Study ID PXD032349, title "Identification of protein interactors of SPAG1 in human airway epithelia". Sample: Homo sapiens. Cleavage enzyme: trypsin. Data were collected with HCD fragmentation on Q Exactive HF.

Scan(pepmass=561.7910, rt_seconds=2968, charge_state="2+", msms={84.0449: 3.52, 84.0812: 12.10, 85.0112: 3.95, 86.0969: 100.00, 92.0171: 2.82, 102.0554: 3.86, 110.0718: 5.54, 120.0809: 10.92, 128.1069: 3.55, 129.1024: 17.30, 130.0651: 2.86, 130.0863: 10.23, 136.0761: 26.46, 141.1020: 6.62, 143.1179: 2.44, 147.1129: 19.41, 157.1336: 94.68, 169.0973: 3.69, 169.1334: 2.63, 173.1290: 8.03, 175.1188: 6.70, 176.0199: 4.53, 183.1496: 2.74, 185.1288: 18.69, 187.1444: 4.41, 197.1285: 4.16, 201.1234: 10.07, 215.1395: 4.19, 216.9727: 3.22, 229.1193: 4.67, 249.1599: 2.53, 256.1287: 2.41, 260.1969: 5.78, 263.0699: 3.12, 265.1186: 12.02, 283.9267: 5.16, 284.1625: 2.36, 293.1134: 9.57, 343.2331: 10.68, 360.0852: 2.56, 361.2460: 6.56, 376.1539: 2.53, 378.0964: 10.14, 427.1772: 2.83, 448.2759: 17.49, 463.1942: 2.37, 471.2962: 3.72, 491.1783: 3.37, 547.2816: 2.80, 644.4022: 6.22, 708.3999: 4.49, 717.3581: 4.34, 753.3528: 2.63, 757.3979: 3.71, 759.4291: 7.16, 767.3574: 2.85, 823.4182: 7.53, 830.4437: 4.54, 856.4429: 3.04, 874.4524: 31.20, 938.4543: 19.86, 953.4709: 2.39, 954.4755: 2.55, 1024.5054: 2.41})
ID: ALDDM[+15.9949]ISTLK
Conf.: confident
Modified residues: oxidation on M5; Calculated mass: 1121.5638 Da; Error: +3.2 ppm; Matched intensity: 72%; Bond coverage: 7 of 9; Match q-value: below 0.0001; Protein: T-complex protein 1 subunit gamma (CCT3, P49368); Location: 129-138; Taxon: Homo sapiens; Neutral mass: 1121.567 Da; Stretches of unproven order: A1-L2, M5-I6
Fragment matches:
84.0812: K-NH3 immonium
86.0969: L/I immonium
129.1024: y1-H2O
130.0863: y1-NH3
147.1129: y1
157.1336: a2
173.1290: int(IS-CO)
185.1288: b2
187.1444: int(TL-CO)
197.1285: int(TL-H2O)
201.1234: int(IS)
215.1395: int(TL)
229.1193: int(LD)
260.1969: y2
263.0699: int(DM[+15.9949])
343.2331: y3-H2O
361.2460: y3
376.1539: int(DM[+15.9949]I)
378.0964: int(DDM[+15.9949])
448.2759: y4
491.1783: int(LDDM[+15.9949])
644.4022: y6-CH4SO
708.3999: y6
759.4291: y7-CH4SO
823.4182: y7
874.4524: y8-CH4SO
938.4543: y8